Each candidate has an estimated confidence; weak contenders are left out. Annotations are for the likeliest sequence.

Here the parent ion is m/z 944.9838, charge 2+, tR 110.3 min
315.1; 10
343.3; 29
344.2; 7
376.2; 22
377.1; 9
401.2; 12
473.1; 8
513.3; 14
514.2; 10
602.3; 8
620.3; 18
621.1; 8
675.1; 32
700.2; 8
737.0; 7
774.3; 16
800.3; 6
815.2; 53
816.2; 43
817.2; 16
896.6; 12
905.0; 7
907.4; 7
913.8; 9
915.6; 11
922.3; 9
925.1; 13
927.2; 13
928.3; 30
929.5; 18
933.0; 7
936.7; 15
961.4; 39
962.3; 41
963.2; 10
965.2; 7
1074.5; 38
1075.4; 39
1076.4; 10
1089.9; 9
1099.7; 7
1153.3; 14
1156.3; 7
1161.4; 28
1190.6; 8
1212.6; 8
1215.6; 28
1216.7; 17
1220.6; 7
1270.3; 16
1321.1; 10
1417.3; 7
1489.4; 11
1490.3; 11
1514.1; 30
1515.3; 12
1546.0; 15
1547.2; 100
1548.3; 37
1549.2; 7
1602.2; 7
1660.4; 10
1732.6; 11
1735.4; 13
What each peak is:
376.2	y1
620.3	y3
961.4	y6
1074.5	y7
774.3	y11++
343.3	b1
700.2	b4
815.2	b5
928.3	b6
473.1	y2-H2O
602.3	y3-H2O
315.1	a1
621.1	y3 isotope
Sequences that fit:
* (+229.16)-IPMEDIPEDEDK(+229.16), probability 98%
PTMs: a TMT 6/10/11-plex tag on the N-terminus and a TMT 6/10/11-plex tag on K12; Formula: C76[13C]8H135N15[15N]2O29S; Precursor error: -0.6 ppm; Intensity explained: 26%; Protein match: 1-acyl-sn-glycerol-3-phosphate acyltransferase delta (Agpat4, Q8K4X7); Protein's organism: Mus musculus; Measured neutral mass: 1887.953 Da; Order not shown by the fragments: P2-E4, P7-D9, E10-D11

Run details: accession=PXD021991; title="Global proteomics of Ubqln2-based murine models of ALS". Organisms in this study: Homo sapiens and Mus musculus. Sample conditions: material: hippocampus; tmt channels: Ubqln2 knockout and wild type littermates mixed; method: TMT10-plex SPS-MS3, Orbitrap Fusion; fraction: 7. Digestion: trypsin. Fragmented by CID. Fragments were measured at unit resolution, so match them within 0.5 m/z.